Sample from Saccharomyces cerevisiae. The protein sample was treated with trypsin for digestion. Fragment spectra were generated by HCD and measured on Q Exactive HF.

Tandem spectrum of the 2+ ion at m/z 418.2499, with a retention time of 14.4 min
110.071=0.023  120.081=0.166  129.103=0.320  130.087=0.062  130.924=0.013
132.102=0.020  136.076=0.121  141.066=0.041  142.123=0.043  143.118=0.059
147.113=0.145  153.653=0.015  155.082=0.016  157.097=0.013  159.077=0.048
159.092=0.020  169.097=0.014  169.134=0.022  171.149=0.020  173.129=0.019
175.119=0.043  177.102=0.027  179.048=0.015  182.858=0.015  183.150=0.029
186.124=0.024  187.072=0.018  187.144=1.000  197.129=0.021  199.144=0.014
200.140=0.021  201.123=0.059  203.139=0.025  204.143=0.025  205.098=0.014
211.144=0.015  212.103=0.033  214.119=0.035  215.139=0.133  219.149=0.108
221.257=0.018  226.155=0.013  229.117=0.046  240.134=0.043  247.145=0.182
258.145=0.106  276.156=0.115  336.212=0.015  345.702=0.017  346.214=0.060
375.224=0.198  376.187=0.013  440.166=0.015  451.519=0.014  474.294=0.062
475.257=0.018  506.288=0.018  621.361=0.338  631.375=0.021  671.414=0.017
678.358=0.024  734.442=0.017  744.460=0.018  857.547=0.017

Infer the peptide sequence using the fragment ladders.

Since the precursor at m/z 418.2499 has charge 2+, its neutral mass is 834.485 Da.

y series, read from the C-terminus, beginning at water plus a proton (19.018):
y1 147.113: +128.095 = K
y2 276.156: +129.043 = E
y3 375.224: +99.068 = V
y4 474.294: +99.070 = V
y5 621.361: +147.067 = F
y6 734.442: +113.081 = L/I
From the final y ion to the whole peptide (MH+): 101.05 = T

Spectrum assigned to TIFVVEK (calc. 834.485 Da). The ladders do not distinguish L from I.

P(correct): 0.99
Annotated peaks: a2 = 187.144, y5 = 621.361, y1-H2O = 129.103, y3 = 375.224, FV internal = 247.145, imm. F = 120.081, y1 = 147.113, b2 = 215.139, y2 = 276.156, FV-CO internal = 219.149, y2-H2O = 258.145, y1-NH3 = 130.087, y4 = 474.294, FVV internal = 346.214, VE-CO internal = 201.123, VE internal = 229.117, b2-H2O = 197.129, VV-CO internal = 171.149, FVVE internal = 475.257, y6 = 734.442, VV internal = 199.144